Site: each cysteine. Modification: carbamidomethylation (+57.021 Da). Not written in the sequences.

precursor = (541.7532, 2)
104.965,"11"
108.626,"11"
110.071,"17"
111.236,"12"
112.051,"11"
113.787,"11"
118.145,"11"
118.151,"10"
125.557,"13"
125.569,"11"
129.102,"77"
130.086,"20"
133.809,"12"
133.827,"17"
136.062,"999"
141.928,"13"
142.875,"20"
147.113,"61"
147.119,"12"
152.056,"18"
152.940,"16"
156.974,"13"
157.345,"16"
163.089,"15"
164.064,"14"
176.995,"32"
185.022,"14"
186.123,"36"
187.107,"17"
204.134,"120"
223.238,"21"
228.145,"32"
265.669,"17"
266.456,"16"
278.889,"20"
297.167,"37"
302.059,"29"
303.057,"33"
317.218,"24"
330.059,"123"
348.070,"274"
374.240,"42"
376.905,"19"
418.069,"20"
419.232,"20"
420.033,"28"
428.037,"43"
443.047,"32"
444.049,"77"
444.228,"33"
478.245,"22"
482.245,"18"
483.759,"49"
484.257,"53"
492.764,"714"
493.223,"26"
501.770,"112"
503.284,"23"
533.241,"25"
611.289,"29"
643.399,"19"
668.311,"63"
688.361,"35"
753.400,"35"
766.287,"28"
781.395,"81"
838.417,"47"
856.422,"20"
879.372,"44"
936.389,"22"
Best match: RAS(ph)ANEGLGK
Posterior probability: 99%
Runners-up: none close
Intensity explained: 39%
Bond coverage: 7 of 9
Measured neutral mass: 1081.492 Da
Order not shown by the fragments: R1-A2, A4-N5
Matched peaks:
* 492.764 = parent-H3PO4(2+)
* 204.134 = y2
* 781.395 = b8-H3PO4
* 129.102 = y1-H2O
* 668.311 = b7-H3PO4
* 147.113 = y1
* 838.417 = b9-H3PO4
* 879.372 = b8
* 374.240 = y4
* 297.167 = b3-H3PO4
* 186.123 = y2-H2O
* 688.361 = y7
* 228.145 = b2
* 611.289 = b6-H3PO4
* 766.287 = b7
* 533.241 = parent-NH3(2+)
* 317.218 = y3
* 503.284 = y5
* 936.389 = b9
* 130.086 = y1-NH3
* 482.245 = b5-H3PO4
* 187.107 = y2-NH3

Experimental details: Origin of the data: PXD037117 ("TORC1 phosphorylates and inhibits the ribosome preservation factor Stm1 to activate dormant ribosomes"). The study's record names Saccharomyces cerevisiae and Homo sapiens. Experimental condition: extract: phosphopeptides (Fe(III)-IMAC enrichment). Note that the instrument was Orbitrap Fusion Lumos.